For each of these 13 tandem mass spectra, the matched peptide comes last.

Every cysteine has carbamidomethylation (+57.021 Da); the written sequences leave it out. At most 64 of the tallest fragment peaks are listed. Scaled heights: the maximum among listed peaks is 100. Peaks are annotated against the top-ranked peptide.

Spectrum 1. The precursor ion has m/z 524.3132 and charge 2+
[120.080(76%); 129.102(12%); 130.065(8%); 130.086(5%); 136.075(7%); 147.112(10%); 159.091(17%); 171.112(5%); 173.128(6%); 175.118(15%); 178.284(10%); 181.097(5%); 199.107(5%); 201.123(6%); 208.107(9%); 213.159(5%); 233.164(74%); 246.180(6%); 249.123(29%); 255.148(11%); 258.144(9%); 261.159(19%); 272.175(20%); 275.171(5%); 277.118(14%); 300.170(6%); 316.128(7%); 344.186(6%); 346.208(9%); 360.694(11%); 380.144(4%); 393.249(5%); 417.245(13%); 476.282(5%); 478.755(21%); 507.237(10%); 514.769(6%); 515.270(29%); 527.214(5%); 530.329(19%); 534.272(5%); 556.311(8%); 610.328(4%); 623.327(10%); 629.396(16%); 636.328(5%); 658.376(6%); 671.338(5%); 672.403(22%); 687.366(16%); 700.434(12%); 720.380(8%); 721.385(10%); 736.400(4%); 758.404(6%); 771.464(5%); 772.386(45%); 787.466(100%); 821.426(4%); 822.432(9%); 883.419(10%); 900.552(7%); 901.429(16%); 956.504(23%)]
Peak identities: 147.112 y1; 275.171 y2; 346.208 y3; 417.245 y4; 530.329 y5; 629.396 y6; 700.434 y7; 787.466 y8; 900.552 y9; 261.159 b2; 129.102 y1-H2O; 130.086 y1-NH3; 258.144 y2-NH3; 233.164 a2; 171.112 internal-AV; 173.128 internal-LS-CO; 201.123 internal-LS; 213.159 internal-VL; 120.080 imm. F
Possible identities:
#1 FLSAVLAAQK [99%]
Bond coverage: 9 of 9
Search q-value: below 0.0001
Precursor neutral mass: 1046.612 Da

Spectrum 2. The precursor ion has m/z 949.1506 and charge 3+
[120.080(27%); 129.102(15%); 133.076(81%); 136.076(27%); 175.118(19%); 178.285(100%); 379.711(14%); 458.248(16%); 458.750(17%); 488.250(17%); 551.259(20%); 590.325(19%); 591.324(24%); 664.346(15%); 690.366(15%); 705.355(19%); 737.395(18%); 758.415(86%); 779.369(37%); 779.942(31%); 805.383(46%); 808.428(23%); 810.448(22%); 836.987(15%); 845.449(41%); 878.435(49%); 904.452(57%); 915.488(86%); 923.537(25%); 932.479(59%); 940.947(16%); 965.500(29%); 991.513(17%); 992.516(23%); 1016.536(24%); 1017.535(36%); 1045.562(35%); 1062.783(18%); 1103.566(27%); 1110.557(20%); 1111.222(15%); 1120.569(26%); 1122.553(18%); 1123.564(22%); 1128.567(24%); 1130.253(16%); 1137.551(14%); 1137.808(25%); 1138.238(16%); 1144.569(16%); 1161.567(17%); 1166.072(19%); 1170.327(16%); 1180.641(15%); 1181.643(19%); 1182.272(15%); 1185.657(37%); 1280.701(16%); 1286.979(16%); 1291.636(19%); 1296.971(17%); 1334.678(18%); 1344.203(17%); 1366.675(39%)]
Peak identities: 175.118 y1; 705.355 y6; 915.488 y8; 458.248 y8++; 1016.536 y9; 1103.566 y10; 1366.675 y24++; 810.448 b7; 923.537 b8; 1180.641 b10; 120.080 imm. F; 458.750 y8++ iso1; 1181.643 b10 iso1
Possible identities:
#1 LLHFVEAIQEVFSDNSTPLSNLSER [90%]
Bond coverage: 9 of 24
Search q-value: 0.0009
Precursor neutral mass: 2844.430 Da

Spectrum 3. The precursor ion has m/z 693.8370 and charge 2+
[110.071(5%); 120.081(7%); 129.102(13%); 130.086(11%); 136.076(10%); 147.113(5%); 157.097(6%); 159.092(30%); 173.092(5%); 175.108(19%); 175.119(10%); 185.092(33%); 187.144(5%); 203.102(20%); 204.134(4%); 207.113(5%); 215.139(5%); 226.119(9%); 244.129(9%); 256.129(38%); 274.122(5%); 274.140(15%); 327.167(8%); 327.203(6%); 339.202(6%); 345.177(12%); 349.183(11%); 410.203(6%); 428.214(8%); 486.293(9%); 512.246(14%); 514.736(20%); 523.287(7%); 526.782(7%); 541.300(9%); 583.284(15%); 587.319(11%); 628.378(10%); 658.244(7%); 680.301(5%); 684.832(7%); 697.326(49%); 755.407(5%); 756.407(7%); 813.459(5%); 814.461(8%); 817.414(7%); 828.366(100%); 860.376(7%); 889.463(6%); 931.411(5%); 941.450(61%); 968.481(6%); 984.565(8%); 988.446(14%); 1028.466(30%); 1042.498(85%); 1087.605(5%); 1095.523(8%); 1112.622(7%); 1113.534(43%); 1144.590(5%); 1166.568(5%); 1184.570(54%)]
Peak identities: 175.119 y1; 349.183 y3; 512.246 y4; 583.284 y5; 697.326 y6; 828.366 y7; 941.450 y8; 1042.498 y9; 1113.534 y10; 1184.570 y11; 203.102 b2; 274.140 b3; 345.177 b4; 680.301 y6-NH3; 1095.523 y10-H2O; 1166.568 y11-H2O; 185.092 b2-H2O; 256.129 b3-H2O; 327.167 b4-H2O; 428.214 b5-H2O; 541.300 b6-H2O; 175.108 a2; 684.832 parent-H2O++; 173.092 internal-TA; 187.144 internal-TL-CO; 215.139 internal-TL; 226.119 internal-TAA-H2O; 244.129 internal-TAA; 136.076 imm. Y
Possible identities:
#1 TTAATLMNAYSSR [99%]
Bond coverage: 10 of 12
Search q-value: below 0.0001
Precursor neutral mass: 1385.659 Da

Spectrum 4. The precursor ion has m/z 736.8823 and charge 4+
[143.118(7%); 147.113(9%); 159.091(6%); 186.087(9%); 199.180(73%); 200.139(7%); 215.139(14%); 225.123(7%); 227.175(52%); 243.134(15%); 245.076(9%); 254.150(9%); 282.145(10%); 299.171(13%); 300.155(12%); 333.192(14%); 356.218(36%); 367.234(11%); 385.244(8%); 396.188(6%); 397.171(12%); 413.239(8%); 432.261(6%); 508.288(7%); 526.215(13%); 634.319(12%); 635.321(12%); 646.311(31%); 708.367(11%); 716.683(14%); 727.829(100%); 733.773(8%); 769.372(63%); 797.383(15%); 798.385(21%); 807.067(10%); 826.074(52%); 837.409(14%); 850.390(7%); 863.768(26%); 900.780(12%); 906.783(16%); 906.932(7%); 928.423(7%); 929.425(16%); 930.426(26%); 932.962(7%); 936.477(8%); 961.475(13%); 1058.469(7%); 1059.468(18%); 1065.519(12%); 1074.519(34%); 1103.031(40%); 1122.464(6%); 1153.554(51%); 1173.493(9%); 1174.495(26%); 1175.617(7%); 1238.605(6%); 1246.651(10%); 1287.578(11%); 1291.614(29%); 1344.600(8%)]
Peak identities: 508.288 y4; 708.367 y6; 837.409 y7; 936.477 y8; 1065.519 y9; 1291.614 y11; 646.311 y11++; 932.962 y16++; 961.475 y17++; 1074.519 y19++; 716.683 y19+++; 1103.031 y20++; 1153.554 y21++; 769.372 y21+++; 807.067 y22+++; 1238.605 y23++; 826.074 y23+++; 863.768 y24+++; 906.783 y25+++; 227.175 b2; 356.218 b3; 199.180 a2; 215.139 internal-IT; 225.123 internal-LE-H2O; 243.134 internal-LE; 282.145 internal-ELG-H2O; 300.155 internal-ELG; 385.244 internal-LGIT; 413.239 internal-LELG
Possible identities:
#1 LLELGITGPEGHVLSHPEEVEAEAVYR [99%]
Bond coverage: 15 of 26
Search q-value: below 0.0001
Precursor neutral mass: 2943.500 Da

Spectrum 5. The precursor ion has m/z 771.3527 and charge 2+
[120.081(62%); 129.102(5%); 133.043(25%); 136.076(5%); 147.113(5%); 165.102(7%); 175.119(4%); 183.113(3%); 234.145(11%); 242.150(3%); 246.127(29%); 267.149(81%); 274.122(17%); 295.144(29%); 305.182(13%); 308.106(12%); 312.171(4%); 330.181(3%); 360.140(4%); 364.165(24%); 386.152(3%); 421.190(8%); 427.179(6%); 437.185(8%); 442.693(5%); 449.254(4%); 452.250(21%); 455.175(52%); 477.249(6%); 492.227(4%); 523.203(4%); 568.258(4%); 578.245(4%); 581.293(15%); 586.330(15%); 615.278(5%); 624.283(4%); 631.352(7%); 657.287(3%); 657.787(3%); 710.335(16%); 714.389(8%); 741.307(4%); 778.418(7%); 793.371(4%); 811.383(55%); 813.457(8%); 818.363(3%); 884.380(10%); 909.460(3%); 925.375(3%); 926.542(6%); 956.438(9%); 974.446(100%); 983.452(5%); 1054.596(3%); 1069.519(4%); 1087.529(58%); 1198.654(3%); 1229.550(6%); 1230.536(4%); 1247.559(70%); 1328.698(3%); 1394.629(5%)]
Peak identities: 147.113 y1; 234.145 y2; 305.182 y3; 452.250 y4; 581.293 y5; 710.335 y6; 811.383 y7; 974.446 y8; 1087.529 y9; 1247.559 y10; 624.283 y10++; 1394.629 y11; 295.144 b2; 455.175 b3; 568.258 b4; 129.102 y1-H2O; 793.371 y7-H2O; 956.438 y8-H2O; 1069.519 y9-H2O; 1229.550 y10-H2O; 1230.536 y10-NH3; 615.278 y10-H2O++; 267.149 a2; 427.179 a3; 246.127 internal-CL-CO; 274.122 internal-CL; 308.106 internal-FC; 360.140 internal-TEE; 421.190 internal-FCL; 437.185 internal-CLY; 523.203 internal-YTEE; 120.081 imm. F; 133.043 imm. C(cam); 136.076 imm. Y
Possible identities:
#1 FFCLYTEEFASK [99%]
Bond coverage: 11 of 11
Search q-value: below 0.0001
Precursor neutral mass: 1540.691 Da

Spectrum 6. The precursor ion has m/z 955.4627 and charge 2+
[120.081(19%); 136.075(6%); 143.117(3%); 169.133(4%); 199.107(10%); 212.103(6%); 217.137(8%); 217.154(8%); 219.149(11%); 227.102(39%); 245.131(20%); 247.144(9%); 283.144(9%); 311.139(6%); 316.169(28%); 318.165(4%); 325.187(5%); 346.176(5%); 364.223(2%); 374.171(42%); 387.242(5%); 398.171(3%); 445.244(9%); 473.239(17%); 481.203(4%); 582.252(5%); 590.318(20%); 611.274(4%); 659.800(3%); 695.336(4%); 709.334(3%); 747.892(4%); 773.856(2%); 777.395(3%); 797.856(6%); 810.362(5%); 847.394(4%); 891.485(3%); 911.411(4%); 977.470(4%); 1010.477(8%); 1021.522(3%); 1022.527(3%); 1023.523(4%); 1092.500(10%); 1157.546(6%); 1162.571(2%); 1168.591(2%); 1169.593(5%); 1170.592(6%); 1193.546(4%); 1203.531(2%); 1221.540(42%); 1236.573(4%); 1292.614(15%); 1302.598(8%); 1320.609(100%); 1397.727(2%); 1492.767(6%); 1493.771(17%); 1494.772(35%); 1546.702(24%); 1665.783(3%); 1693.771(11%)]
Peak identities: 217.154 y2; 364.223 y3; 590.318 y5; 311.139 b2; 398.171 b3; 977.470 b8; 1092.500 b9; 1221.540 b10; 611.274 b10++; 1320.609 b11; 709.334 b12++; 1546.702 b13; 773.856 b13++; 1693.771 b14; 847.394 b14++; 1203.531 b10-H2O; 1302.598 b11-H2O; 283.144 a2; 1193.546 a10; 1292.614 a11; 1665.783 a14; 199.107 internal-PE-CO; 219.149 internal-FV-CO; 227.102 internal-PE; 247.144 internal-FV; 374.171 internal-PEF; 473.239 internal-VPEF; 481.203 internal-HDEV; 120.081 imm. F; 136.075 imm. Y
Possible identities:
#1 YFSLDLTHDEVPEFVV [99%]
Bond coverage: 9 of 15
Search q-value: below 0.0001
Precursor neutral mass: 1908.911 Da

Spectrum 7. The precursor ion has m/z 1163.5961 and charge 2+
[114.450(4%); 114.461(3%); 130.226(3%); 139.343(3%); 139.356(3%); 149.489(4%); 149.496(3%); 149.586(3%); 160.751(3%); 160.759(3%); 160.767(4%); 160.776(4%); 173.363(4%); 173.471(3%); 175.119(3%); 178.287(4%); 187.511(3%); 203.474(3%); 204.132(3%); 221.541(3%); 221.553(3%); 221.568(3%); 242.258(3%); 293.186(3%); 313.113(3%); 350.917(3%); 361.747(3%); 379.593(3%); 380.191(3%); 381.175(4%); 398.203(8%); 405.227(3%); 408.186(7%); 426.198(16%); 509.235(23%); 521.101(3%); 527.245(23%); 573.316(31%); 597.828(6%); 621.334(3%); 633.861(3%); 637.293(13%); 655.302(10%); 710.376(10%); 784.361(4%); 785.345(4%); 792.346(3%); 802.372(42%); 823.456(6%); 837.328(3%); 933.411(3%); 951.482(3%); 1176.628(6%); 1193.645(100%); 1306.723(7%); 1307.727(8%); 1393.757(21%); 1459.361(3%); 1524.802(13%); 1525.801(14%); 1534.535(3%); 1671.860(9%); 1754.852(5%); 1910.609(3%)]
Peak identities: 175.119 y1; 405.227 y3; 573.316 y5; 710.376 y6; 823.456 y7; 1193.645 y11; 1306.723 y12; 1393.757 y13; 1524.802 y14; 1671.860 y15; 313.113 b3; 426.198 b4; 527.245 b5; 655.302 b6; 802.372 b7; 933.411 b8; 408.186 b4-H2O; 509.235 b5-H2O; 637.293 b6-H2O; 784.361 b7-H2O; 785.345 b7-NH3; 398.203 a4; 621.334 internal-PSSVIH; 1307.727 y12 iso1; 1525.801 y14 iso1
Possible identities:
#1 (pyro)-QNSLTQFMSIPSSVIHPAMVR [90%]
Bond coverage: 13 of 20
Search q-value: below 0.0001
Precursor neutral mass: 2325.178 Da

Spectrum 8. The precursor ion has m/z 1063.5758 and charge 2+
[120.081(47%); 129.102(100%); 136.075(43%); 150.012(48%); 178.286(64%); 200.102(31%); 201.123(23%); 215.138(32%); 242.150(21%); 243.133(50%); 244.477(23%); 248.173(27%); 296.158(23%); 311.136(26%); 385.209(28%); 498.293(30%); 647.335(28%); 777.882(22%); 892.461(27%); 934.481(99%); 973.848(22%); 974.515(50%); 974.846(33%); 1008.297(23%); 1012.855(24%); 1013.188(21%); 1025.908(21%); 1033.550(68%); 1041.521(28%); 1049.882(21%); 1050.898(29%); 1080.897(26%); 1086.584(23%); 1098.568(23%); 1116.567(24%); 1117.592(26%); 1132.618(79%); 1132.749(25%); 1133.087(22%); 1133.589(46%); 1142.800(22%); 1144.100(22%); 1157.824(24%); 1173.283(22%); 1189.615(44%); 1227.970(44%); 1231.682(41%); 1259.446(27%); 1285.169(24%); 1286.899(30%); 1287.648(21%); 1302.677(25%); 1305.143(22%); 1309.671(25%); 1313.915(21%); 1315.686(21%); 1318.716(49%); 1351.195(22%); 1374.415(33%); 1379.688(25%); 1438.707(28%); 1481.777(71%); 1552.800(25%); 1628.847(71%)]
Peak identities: 647.335 y6; 934.481 y9; 1033.550 y10; 1132.618 y11; 1231.682 y12; 1318.716 y13; 1481.777 y14; 1628.847 y15; 243.133 b2; 385.209 b4; 498.293 b5; 129.102 y1-H2O; 296.158 b3-H2O; 215.138 a2; 120.081 imm. F; 136.075 imm. Y
Possible identities:
#1 ELAALFYSVVVSTVSGNELK [99%]
Bond coverage: 10 of 19
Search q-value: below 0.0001
Precursor neutral mass: 2125.137 Da

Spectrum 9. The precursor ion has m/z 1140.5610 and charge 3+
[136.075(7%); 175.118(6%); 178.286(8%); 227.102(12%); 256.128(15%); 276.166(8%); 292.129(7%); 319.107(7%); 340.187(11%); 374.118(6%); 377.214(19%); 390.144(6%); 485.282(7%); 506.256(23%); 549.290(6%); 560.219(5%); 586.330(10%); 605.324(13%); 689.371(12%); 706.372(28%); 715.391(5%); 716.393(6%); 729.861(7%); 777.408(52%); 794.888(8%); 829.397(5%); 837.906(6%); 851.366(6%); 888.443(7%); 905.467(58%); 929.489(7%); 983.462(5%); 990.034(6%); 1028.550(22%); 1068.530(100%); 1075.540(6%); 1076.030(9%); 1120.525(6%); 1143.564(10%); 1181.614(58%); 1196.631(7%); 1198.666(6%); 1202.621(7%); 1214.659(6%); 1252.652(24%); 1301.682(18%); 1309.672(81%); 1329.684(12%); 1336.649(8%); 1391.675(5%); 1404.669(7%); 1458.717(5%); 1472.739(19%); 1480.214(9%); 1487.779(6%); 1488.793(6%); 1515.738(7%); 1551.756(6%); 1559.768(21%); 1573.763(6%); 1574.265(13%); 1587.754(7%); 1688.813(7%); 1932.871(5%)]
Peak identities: 175.118 y1; 276.166 y2; 377.214 y3; 506.256 y4; 605.324 y5; 706.372 y6; 777.408 y7; 905.467 y8; 1068.530 y9; 1181.614 y10; 1252.652 y11; 1309.672 y12; 1472.739 y13; 1559.768 y14; 1688.813 y15; 1932.871 y17; 1573.763 y29++; 1202.621 b12; 1301.682 b13; 1487.779 b15; 888.443 y8-NH3; 256.128 b3-H2O; 227.102 internal-PE; 292.129 internal-YQ; 340.187 internal-PEI; 374.118 internal-DEE; 136.075 imm. Y; 1488.793 b15 iso1; 1574.265 y29++ iso1
Possible identities:
#1 SSVPEIPHANGLVSVDEESYGALYQATVETTR [99%]
Bond coverage: 19 of 31
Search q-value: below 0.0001
Precursor neutral mass: 3418.661 Da

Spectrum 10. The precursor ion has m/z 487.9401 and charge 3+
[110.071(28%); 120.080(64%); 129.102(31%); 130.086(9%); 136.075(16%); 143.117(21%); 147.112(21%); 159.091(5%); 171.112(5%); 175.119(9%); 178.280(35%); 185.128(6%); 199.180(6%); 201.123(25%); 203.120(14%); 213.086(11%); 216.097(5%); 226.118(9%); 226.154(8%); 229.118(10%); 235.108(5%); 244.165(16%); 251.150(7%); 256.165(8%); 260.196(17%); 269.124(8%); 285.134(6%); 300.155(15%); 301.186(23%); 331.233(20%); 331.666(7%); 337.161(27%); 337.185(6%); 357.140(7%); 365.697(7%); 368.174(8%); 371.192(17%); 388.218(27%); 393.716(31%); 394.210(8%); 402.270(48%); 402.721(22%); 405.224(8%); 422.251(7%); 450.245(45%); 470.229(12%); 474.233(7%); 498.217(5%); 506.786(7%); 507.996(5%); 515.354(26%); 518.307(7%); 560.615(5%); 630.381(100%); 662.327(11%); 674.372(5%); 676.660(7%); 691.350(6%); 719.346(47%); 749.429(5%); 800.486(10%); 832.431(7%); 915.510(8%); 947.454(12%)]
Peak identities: 147.112 y1; 260.196 y2; 331.233 y3; 402.270 y4; 515.354 y5; 630.381 y6; 800.486 y8; 915.510 y9; 506.786 y10++; 337.161 b3; 450.245 b4; 662.327 b6; 331.666 b6++; 719.346 b7; 832.431 b8; 947.454 b9; 474.233 b9++; 129.102 y1-H2O; 130.086 y1-NH3; 422.251 a4; 691.350 a7; 143.117 internal-GL-CO; 171.112 internal-GL; 185.128 internal-LA; 201.123 internal-LD-CO; 213.086 internal-PD; 229.118 internal-LD; 251.150 internal-HL; 256.165 internal-LAA; 300.155 internal-DLA; 371.192 internal-DLAA; 498.217 internal-PDGLD; 110.071 imm. H
Possible identities:
#1 AQHLPDGLDLAALK [99%]
Bond coverage: 11 of 13
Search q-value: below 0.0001
Precursor neutral mass: 1460.798 Da

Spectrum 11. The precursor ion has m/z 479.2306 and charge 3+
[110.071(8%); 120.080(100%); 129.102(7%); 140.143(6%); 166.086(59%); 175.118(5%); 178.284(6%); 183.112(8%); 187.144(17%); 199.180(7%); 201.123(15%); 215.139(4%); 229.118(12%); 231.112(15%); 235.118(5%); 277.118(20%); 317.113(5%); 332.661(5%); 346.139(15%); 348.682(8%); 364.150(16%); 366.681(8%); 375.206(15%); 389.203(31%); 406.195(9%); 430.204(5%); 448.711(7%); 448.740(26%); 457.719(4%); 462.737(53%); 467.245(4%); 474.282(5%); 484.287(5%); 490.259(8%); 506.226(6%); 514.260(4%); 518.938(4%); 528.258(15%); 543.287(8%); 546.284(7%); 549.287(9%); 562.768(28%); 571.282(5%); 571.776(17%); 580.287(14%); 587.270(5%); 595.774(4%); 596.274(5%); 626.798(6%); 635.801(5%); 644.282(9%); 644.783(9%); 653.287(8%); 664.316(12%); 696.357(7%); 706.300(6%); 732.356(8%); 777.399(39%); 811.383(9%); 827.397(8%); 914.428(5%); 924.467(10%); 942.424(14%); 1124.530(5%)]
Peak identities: 166.086 y1; 229.118 b2; 543.287 b5; 777.399 b7; 389.203 b7++; 924.467 b8; 462.737 b8++; 528.258 b9++; 571.776 b10++; 635.801 b11++; 277.118 y2-NH3; 364.150 y3-NH3; 595.774 y10-NH3++; 653.287 y11-NH3++; 1124.530 b10-H2O; 562.768 b10-H2O++; 626.798 b11-H2O++; 201.123 a2; 235.118 internal-PH; 430.204 internal-DSAR; 110.071 imm. H; 120.080 imm. F; 596.274 y10-NH3++ iso1
Possible identities:
#1 LDSARPHFMSQF [99%]
Bond coverage: 7 of 11
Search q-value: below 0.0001
Precursor neutral mass: 1434.670 Da

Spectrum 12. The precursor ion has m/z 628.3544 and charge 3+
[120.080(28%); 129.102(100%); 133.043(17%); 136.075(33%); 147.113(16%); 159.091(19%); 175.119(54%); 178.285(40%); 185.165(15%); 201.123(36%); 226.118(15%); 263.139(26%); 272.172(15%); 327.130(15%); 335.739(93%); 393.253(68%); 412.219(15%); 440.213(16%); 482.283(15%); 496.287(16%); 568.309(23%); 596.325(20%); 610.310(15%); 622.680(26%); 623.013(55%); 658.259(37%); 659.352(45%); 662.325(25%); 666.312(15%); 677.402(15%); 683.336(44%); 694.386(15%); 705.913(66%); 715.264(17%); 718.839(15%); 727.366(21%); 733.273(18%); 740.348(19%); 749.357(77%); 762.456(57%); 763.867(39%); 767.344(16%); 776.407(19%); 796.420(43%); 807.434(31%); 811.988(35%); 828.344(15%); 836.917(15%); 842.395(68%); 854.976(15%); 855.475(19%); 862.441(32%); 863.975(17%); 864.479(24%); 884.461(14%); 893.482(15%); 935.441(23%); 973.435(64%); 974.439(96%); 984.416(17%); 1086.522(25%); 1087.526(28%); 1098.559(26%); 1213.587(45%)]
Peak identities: 175.119 y1; 335.739 y5++; 393.253 y6++; 694.386 y11++; 807.434 y13++; 863.975 y14++; 496.287 b4; 659.352 b5; 884.461 b7; 1098.559 b9; 1213.587 b10; 854.976 b14++; 622.680 parent-NH3+++; 440.213 internal-PQVD; 136.075 imm. Y; 623.013 parent-NH3+++ iso1; 855.475 b14++ iso1; 864.479 y14++ iso1
Possible identities:
#1 RLPEYPQVDDLLLRR [99%]
Bond coverage: 8 of 14
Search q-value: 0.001
Precursor neutral mass: 1882.041 Da

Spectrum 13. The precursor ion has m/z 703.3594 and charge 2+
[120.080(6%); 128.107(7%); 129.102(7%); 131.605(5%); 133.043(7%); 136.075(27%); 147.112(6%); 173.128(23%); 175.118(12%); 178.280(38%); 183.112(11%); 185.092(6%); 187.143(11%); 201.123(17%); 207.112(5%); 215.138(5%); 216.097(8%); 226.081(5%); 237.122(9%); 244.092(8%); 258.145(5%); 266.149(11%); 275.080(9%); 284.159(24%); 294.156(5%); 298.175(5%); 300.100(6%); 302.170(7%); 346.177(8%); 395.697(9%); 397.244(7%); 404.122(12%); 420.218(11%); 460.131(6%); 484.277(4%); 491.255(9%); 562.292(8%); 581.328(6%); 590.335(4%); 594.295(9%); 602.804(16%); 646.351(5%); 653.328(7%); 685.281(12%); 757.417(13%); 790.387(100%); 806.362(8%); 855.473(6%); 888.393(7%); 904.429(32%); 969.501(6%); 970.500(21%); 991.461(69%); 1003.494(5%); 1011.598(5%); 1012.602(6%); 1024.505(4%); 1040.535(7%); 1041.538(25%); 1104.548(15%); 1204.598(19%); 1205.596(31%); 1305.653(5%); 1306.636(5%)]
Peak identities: 175.118 y1; 420.218 y4; 491.255 y5; 562.292 y6; 790.387 y8; 395.697 y8++; 904.429 y9; 991.461 y10; 1104.548 y11; 1205.596 y12; 1306.636 y13; 201.123 b2; 302.170 b3; 594.295 y12-H2O++; 183.112 b2-H2O; 284.159 b3-H2O; 397.244 b4-H2O; 484.277 b5-H2O; 173.128 a2; 187.143 internal-TL-CO; 215.138 internal-TL
Possible identities:
#1 VTTLSNPMAASASR [99%]
Bond coverage: 10 of 13
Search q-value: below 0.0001
Precursor neutral mass: 1404.704 Da

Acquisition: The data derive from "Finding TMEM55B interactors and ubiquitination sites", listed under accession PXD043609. Origin (species): Homo sapiens. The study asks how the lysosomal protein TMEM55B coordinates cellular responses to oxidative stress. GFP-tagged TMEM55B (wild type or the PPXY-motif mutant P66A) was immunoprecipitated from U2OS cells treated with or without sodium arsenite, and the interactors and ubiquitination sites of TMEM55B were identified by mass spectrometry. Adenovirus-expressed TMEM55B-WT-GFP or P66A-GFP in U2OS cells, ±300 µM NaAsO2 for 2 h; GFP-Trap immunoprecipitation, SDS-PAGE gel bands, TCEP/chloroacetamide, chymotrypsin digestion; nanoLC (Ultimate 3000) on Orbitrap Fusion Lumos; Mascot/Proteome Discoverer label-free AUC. Sample conditions: strain: U2OS; material: cells; genotype: overexpression of TMEM55B-GFP; extract: GFP immunoprecipitation, gel bands. Fragment spectra were generated by HCD and measured on Orbitrap Fusion Lumos.